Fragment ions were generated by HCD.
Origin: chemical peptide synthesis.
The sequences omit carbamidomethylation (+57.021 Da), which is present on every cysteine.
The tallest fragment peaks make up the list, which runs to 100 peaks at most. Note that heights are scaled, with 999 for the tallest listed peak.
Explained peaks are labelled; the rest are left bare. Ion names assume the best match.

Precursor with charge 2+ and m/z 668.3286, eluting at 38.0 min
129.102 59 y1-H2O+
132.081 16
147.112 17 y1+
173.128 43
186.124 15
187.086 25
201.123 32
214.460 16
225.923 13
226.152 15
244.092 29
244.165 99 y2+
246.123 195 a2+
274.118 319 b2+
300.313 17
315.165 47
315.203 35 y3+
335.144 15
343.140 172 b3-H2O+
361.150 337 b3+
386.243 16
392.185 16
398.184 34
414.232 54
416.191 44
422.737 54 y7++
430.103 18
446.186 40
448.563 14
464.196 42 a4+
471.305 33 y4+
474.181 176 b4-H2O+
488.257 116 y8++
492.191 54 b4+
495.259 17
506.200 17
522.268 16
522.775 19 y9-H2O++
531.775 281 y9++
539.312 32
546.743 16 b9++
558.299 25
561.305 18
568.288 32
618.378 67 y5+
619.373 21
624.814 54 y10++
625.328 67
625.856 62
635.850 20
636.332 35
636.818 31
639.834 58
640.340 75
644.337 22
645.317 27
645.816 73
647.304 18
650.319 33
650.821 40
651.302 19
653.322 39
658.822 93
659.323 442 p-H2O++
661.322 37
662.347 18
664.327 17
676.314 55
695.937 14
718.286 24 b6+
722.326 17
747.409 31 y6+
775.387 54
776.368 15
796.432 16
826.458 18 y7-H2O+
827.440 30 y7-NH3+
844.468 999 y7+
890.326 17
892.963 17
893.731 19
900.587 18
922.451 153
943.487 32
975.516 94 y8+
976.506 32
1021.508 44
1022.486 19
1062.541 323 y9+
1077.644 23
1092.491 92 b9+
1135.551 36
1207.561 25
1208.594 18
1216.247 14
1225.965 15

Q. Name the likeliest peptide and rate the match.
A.
#1 SWSMPEFRAPK (99%)